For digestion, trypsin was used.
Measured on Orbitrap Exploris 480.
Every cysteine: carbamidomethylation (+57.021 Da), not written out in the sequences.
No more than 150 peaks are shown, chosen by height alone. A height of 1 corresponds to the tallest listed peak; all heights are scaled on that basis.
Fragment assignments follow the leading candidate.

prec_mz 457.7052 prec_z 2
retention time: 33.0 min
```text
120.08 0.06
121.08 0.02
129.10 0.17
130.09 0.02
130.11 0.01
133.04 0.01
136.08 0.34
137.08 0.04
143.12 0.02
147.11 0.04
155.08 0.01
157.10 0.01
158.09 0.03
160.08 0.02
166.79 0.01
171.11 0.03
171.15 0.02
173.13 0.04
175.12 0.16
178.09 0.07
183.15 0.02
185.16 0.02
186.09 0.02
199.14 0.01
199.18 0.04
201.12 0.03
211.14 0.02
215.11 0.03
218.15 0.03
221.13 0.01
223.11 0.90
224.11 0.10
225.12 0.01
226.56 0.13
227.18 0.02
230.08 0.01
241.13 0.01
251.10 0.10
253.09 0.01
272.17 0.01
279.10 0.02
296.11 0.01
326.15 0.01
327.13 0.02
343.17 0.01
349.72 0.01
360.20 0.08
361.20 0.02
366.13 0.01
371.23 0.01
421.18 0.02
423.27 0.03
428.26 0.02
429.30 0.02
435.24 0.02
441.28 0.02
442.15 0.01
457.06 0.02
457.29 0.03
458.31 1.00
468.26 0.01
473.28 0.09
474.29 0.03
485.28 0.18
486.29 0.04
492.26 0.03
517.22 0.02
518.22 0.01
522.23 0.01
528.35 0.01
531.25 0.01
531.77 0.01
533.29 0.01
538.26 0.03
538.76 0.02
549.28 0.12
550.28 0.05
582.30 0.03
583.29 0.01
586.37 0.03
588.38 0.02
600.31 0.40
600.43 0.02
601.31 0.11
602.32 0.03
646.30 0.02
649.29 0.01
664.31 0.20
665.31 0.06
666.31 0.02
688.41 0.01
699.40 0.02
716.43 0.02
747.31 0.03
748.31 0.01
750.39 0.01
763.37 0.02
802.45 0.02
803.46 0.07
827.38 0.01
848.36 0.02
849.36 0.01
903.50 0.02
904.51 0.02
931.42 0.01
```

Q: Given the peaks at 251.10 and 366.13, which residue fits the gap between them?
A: The difference is 115.03, which corresponds to aspartate (D), residue mass 115.03.

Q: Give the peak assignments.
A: 175.12 is y1 +R; 435.24 is y3 +LM[Oxidation]; 492.26 is y4 +G; 549.28 is y5 +G; 664.31 is y6 +D; 827.38 is y7 +Y; 251.10 is b2 +SY; 366.13 is b3 +D; 158.09 is y1-NH3; 428.26 is y4-CH4SO; 485.28 is y5-CH4SO; 600.31 is y6-CH4SO; 646.30 is y6-H2O; 763.37 is y7-CH4SO; 223.11 is a2; 143.12 is int GL-CO; 171.11 is int GL; 230.08 is int DGG; 279.10 is int YD; 136.08 is imm Y; 137.08 is imm Y 13C; 224.11 is a2 13C; 486.29 is y5-CH4SO 13C; 550.28 is y5 13C; 601.31 is y6-CH4SO 13C; 602.32 is y6-CH4SO 13C2; 665.31 is y6 13C; 666.31 is y6 13C2

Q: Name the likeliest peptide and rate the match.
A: SYDGGLM[Oxidation]R, probability 99%

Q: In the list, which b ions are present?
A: b2 and b3.

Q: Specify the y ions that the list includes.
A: y1, y3, y4, y5, y6 and y7.